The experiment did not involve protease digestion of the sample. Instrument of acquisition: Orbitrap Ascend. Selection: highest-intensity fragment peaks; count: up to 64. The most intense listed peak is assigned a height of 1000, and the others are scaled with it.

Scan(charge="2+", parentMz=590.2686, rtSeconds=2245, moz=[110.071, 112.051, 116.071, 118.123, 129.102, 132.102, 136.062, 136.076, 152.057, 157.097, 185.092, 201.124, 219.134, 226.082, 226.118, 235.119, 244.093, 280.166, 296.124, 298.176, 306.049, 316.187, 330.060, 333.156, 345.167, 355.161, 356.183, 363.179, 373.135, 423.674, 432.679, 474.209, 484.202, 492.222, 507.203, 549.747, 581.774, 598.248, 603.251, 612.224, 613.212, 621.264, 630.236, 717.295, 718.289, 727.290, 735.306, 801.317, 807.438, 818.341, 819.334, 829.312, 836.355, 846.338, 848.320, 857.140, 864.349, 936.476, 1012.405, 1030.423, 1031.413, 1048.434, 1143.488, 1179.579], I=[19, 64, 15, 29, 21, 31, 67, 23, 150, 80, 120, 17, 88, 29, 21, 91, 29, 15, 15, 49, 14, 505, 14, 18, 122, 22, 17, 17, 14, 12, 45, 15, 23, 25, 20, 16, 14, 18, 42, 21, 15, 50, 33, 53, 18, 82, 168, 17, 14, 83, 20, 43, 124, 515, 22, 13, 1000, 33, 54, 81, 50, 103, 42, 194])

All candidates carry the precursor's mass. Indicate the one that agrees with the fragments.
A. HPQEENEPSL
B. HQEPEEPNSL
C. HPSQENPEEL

Chosen: A (HPQEENEPSL). b and y ions matched to peaks: 11 for A, 5 for B and 3 for C.

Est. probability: 0.99
Marked peaks:
* 864.35 = b7
* 846.34 = b7-18
* 316.19 = y3
* 735.31 = b6
* 836.36 = a7
* 345.17 = b3-18
* 185.09 = int PS
* 1048.43 = b9
* 235.12 = b2
* 219.13 = y2
* 727.29 = int PQEENE
* 1030.42 = b9-18
* 157.10 = int PS-28
* 717.30 = b6-18
* 1031.41 = b9-17
* 621.26 = b5
* 298.18 = y3-18
* 432.68 = b7^2+
* 603.25 = b5-18
* 132.10 = y1
* 226.08 = int EN-18
* 244.09 = int EN
* 492.22 = b4
* 484.20 = int PQEE
* 355.16 = int PQE
* 226.12 = int PQ
* 110.07 = immonium H
* 598.25 = int PQEEN
* 363.18 = b3
* 201.12 = y2-18
* 474.21 = b4-18
* 373.14 = int EEN
* 423.67 = b7-18^2+